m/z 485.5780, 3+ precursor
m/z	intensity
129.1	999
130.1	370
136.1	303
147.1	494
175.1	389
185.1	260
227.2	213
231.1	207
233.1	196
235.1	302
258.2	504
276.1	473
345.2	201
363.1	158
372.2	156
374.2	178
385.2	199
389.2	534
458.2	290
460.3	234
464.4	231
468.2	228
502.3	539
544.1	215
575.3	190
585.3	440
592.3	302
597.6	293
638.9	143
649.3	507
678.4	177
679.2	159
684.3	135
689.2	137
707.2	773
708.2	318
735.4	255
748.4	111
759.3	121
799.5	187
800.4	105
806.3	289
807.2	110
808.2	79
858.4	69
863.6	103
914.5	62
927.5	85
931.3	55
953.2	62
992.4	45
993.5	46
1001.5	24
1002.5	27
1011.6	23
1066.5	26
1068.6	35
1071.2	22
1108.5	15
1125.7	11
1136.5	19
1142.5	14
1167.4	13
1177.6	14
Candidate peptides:
#1 KSFNDDVM(+15.99)LIEK: high, 99%
Molecular formula: C63H103N15O22S | Monoisotopic mass: 1453.7123 Da | Precursor error: -0.1 ppm | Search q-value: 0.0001 | Neutral mass: 1453.712 Da
Identified fragments: {"129.1": "y_1-18", "147.1": "y_1", "276.1": "y_2", "345.2": "b_6-18^2+ or b_3-18", "363.1": "b_3", "372.2": "y_3-17", "389.2": "y_3", "460.3": "b_4-17", "468.2": "b_8-18^2+", "502.3": "y_4", "592.3": "b_5", "649.3": "y_5", "707.2": "b_6", "708.2": "b_6 isotope", "748.4": "y_6", "806.3": "b_7", "807.2": "b_7 isotope", "953.2": "b_8", "1066.5": "b_9"}

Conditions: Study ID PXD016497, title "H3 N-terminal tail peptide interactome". Taxonomy: Xenopus laevis. Sample conditions: material: egg extract; extract: biotinylated H3.3 N-terminal tail peptide pull-down, streptavidin beads. Digestion of the proteins employed trypsin. Setup: Orbitrap Fusion, HCD. Fragment m/z values are accurate only to about 0.5.